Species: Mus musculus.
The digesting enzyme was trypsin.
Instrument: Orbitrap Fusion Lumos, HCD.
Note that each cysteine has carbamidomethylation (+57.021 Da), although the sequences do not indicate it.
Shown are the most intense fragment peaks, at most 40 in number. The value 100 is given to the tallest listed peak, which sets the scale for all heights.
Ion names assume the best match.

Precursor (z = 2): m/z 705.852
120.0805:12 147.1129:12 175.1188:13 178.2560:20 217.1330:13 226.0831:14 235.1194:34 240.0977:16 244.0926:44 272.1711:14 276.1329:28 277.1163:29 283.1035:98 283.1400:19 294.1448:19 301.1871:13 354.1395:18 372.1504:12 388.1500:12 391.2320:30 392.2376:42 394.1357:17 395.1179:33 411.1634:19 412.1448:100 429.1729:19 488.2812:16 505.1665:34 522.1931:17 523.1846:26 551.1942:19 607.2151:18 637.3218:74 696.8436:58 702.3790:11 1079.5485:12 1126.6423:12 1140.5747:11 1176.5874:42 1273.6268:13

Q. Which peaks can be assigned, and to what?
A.
175.12 y1 +R
488.28 y4 +ALE
702.38 y6 +VD
1079.55 y9 +ETF
1176.59 y10 +P
1273.63 y11 +P
637.32 y11++
235.12 b2 +HP
696.84 p-H2O++
120.08 immonium F

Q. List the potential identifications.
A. HPPETFVDALER
Probability correct: 99%
Competing matches: none found

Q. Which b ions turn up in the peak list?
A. b2.

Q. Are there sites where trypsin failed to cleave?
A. No site was missed.

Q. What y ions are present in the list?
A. y1, y4, y6, y9, y10 and y11.

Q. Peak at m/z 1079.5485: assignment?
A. What appears at m/z 1079.5485 is y9, namely the last 9 residues (ETFVDALER), charge 1+.